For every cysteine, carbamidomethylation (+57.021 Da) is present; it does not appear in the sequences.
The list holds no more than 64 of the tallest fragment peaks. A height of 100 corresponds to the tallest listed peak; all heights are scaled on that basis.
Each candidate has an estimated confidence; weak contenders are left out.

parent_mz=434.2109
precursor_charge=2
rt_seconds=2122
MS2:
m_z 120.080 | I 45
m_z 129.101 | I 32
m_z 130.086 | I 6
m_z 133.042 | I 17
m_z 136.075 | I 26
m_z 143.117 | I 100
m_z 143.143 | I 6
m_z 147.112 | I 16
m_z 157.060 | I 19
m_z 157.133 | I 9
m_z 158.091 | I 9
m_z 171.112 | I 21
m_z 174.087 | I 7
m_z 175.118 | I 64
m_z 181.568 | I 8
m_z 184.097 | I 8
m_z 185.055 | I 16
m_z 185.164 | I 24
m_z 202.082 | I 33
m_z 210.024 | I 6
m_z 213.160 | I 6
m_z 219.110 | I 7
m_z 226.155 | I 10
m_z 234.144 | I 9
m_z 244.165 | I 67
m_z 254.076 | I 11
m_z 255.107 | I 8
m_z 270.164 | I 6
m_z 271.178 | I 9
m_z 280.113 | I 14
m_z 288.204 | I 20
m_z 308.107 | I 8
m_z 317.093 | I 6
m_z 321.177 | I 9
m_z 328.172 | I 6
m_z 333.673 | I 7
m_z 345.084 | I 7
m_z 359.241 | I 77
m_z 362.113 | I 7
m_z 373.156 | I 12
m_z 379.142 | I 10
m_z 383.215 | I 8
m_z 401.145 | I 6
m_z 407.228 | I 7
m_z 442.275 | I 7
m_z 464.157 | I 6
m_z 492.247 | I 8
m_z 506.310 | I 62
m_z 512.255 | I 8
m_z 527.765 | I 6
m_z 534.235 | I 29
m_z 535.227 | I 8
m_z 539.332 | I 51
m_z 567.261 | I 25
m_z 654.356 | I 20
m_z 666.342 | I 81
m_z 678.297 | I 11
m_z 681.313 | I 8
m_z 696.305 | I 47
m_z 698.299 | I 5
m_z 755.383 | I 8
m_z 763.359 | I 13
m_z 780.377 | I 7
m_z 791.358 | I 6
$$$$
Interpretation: SNCFAIR
Confidence: 0.99
Modifications: only the fixed ones; Error: +0.4 ppm; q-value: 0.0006; Protein match: Integral membrane protein 2B (ITM2B, Q9Y287); Location: 246-252; Organism: Homo sapiens; Neutral mass: 866.407 Da; Termini: one end was not made by the enzyme
Matched peaks: 120.080 = imm(F) | 133.042 = imm(C(cam)) | 158.091 = y1-NH3 | 174.087 = a2 | 175.118 = y1 | 185.055 = b2-NH3 | 202.082 = b2 | 271.178 = y2-NH3 | 288.204 = y2 | 333.673 = y5²⁺ | 345.084 = b3-NH3 | 359.241 = y3 | 362.113 = b3 | 379.142 = int CFA | 506.310 = y4 | 666.342 = y5 | 763.359 = y6-NH3 | 780.377 = y6

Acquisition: Origin (species): Homo sapiens. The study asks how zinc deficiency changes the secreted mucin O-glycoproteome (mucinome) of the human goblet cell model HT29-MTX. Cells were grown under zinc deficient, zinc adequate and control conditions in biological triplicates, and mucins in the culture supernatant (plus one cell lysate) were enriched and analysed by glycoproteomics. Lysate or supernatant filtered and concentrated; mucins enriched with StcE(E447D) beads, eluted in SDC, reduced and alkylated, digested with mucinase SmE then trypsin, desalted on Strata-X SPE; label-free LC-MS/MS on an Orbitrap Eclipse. The proteins had been digested by trypsin. The measurements used Orbitrap Eclipse as the mass spectrometer and HCD for fragmentation.